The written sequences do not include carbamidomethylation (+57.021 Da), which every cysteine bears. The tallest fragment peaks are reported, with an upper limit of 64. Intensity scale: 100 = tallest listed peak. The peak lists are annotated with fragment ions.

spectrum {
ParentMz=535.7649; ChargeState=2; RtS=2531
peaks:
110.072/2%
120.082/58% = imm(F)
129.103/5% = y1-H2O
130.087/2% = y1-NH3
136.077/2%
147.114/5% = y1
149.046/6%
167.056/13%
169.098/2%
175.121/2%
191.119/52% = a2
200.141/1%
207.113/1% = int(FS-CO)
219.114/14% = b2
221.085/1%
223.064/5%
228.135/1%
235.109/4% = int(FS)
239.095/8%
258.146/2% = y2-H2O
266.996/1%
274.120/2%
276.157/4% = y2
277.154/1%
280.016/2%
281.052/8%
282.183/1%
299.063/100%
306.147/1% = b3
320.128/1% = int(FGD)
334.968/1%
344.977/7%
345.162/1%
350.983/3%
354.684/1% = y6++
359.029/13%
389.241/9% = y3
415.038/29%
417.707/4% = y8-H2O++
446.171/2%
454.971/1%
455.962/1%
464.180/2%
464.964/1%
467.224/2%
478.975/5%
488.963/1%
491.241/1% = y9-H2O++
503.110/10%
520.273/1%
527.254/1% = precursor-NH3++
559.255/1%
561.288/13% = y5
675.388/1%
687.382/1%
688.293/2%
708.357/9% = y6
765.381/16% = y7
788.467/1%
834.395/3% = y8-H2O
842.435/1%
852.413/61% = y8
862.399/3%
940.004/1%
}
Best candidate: AFSGFGDLEK
Certainty: high, 99%
Modifications: none
Chemical formula: C49H71N11O16
Monoisotopic mass: 1069.5080 Da
Intensity explained: 51%
Cleavages seen: 7 of 9
Species: Homo sapiens

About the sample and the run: Sample origin: Homo sapiens. Which fragmentation method? HCD.